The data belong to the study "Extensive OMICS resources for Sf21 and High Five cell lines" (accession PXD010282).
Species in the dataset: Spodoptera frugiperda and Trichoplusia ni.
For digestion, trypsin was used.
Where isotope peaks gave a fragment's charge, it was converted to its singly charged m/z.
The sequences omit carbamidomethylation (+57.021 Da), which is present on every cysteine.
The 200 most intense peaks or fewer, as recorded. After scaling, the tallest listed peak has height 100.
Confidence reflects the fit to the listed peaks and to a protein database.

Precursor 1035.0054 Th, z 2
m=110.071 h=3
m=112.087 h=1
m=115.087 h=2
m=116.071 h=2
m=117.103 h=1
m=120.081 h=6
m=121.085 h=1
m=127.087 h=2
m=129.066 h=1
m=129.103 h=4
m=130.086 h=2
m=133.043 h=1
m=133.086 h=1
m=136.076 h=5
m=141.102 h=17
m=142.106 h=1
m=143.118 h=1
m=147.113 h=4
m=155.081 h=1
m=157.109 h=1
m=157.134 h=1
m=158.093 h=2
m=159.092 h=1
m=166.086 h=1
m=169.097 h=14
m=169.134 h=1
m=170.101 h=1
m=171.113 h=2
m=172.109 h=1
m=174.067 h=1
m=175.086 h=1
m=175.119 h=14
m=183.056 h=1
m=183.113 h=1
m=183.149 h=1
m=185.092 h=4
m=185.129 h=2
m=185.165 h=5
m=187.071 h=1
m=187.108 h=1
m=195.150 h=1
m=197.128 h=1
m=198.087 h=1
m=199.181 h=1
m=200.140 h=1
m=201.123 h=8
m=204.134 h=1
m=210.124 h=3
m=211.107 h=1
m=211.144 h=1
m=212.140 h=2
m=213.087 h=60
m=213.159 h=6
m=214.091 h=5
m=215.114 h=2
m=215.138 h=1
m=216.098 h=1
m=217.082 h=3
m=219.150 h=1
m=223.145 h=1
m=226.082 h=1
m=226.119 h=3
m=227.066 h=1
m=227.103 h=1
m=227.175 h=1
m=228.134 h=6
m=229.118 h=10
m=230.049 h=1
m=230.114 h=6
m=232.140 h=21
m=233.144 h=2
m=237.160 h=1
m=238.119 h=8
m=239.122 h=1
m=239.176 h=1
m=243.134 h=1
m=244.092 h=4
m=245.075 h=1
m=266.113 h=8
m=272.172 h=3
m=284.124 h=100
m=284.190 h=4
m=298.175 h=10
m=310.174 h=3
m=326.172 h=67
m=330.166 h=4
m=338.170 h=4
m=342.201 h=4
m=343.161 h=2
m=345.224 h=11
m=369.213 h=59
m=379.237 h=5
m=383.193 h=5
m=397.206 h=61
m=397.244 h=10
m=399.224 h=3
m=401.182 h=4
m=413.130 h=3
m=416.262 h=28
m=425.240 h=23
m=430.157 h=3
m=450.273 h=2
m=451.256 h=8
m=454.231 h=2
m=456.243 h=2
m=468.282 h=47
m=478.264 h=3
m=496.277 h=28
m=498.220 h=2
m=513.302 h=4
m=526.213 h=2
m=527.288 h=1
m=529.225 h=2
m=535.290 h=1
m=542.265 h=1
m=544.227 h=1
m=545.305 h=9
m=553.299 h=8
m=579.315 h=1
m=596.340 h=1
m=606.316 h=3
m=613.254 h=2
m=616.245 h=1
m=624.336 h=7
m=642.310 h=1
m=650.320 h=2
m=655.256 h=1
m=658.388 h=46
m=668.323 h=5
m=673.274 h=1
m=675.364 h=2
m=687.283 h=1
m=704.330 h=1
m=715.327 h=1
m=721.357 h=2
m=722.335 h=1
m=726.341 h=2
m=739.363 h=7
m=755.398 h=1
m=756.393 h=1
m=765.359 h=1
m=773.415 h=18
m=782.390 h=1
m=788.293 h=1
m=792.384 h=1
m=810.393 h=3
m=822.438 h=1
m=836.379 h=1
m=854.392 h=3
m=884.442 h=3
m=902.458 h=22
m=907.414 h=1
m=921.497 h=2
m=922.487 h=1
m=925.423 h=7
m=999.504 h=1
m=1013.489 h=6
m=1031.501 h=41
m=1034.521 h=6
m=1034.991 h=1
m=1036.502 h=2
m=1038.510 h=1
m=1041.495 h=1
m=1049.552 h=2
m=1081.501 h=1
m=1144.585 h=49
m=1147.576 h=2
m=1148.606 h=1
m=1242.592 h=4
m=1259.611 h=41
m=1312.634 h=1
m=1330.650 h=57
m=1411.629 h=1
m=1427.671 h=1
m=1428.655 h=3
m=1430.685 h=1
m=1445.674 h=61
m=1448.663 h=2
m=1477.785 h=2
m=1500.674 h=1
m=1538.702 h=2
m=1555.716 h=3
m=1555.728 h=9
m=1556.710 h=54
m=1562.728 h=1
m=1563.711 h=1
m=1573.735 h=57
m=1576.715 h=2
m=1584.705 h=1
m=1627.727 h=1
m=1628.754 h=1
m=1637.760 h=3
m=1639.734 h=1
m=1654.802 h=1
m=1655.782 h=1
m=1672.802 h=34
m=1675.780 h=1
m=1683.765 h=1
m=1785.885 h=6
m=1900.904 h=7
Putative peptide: APDLVQDADIEEDLEALGR
Confidence in the match: 99%
Chemical formula: C87H141N23O35
Calculated mass: 2067.9960 Da
Precursor error: +0.1 ppm
Share of listed intensity explained: 84%
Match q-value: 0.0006
Interpreted peaks: 112.09 (R-NH3 immonium) | 141.10 (a2) | 142.11 (a2+i) | 143.12 (int LG-CO) | 157.11 (y1-H2O) | 157.13 (int AL-CO) | 158.09 (y1-NH3) | 169.10 (b2) | 170.10 (b2+i) | 171.11 (int LG) | 175.12 (y1) | 185.09 (int PD-CO) | 185.13 (int AL) | 185.17 (int LV-CO) | 187.07 (int DA) | 200.14 (int VQ-CO) | 201.12 (int DL-CO) | 213.09 (int PD) | 213.16 (int LV) | 214.09 (int PD+i) | 215.11 (y2-NH3) | 215.14 (int IE-CO) | 216.10 (int QD-CO) | 217.08 (int ED-CO) | 227.07 (int ED-H2O) | 228.13 (int VQ) | 229.12 (int DL) | 232.14 (y2) | 233.14 (y2+i) | 243.13 (int IE) | 244.09 (int QD) | 245.08 (int ED) | 266.11 (b3-H2O) | 284.12 (b3) | 326.17 (int PDL) | 343.16 (int VQD) | 345.22 (y3) | 369.21 (a4) | 397.21 (b4) | 416.26 (y4) | 425.24 (int PDLV) | 430.16 (int QDAD) | 456.24 (int DLVQ) | 468.28 (a5) | 478.26 (b5-H2O) | 496.28 (b5) | 527.29 (y5-H2O) | 545.31 (y5) | 553.30 (int PDLVQ) | 596.34 (a6) | 624.34 (b6) | 658.39 (y6) | 668.32 (int PDLVQD) | 721.36 (b7-H2O) | 722.34 (b7-NH3) | 739.36 (b7) | 755.40 (y7-H2O) | 756.39 (y7-NH3) | 773.42 (y7) | 792.38 (b8-H2O) | 810.39 (b8) | 884.44 (y8-H2O) | 902.46 (y8) | 907.41 (b9-H2O) | 925.42 (b9) | 1013.49 (y9-H2O) | 1031.50 (y9) | 1038.51 (b10) | 1144.59 (y10) | 1242.59 (y11-NH3) | 1259.61 (y11) | 1312.63 (y12-H2O) | 1330.65 (y12) | 1411.63 (b13) | 1427.67 (y13-H2O) | 1428.66 (y13-NH3) | 1445.67 (y13) | 1555.73 (y14-H2O) | 1556.71 (y14-NH3) | 1573.74 (y14) | 1654.80 (y15-H2O) | 1655.78 (y15-NH3) | 1672.80 (y15) | 1785.89 (y16) | 1900.90 (y17)